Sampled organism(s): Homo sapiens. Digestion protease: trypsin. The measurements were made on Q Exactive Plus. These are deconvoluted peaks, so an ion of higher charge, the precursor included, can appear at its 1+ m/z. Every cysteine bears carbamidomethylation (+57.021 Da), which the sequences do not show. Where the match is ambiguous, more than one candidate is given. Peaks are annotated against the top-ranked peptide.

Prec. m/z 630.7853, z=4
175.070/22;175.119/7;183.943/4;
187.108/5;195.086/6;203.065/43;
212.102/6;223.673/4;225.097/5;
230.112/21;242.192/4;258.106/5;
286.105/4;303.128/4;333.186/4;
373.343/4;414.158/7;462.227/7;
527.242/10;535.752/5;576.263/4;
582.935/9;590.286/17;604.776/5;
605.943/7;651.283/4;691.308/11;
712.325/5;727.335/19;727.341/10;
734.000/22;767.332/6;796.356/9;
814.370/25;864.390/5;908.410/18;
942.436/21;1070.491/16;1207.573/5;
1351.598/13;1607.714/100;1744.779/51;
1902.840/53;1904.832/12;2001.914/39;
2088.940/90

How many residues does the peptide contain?
The peptide is 24 residues long.

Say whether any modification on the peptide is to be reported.
None to report.

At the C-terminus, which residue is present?
That is arginine (R).

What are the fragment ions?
{"a2": 175.070, "y1": 175.119, "int. SV": 187.108, "int. HG": 195.086, "b2": 203.065, "int. TQ-H2O": 212.102, "int. SH": 225.097, "int. TQ": 230.112, "int. QE": 258.106, "b3-H2O": 286.105, "y3": 333.186, "b4-H2O": 414.158, "y4": 462.227, "y9-NH3^2": 527.242, "y9^2": 535.752, "y5": 590.286, "y17^3": 605.943, "y6": 727.341, "y14-NH3^2": 767.332, "y7-H2O": 796.356, "y7": 814.370, "y16-NH3^2": 864.390, "y17^2": 908.410, "y8": 942.436, "y9": 1070.491, "y12": 1351.598, "y15": 1607.714, "y16": 1744.779, "y18": 1902.840, "y19": 2001.914, "y20": 2088.940}

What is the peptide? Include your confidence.
SDTQSVSAHGQAGSHQQSHQESAR
Assignment confidence: very strong

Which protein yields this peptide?
Filaggrin (FLG, P20930), residues 2702 to 2725.

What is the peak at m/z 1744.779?
m/z 1744.779 represents y16, namely the last 16 residues (HGQAGSHQQSHQESAR), charge 1+.

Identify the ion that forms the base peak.
The ion y15 accounts for m/z 1607.714: the last 15 residues (GQAGSHQQSHQESAR), charge 1+.

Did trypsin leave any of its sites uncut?
Zero.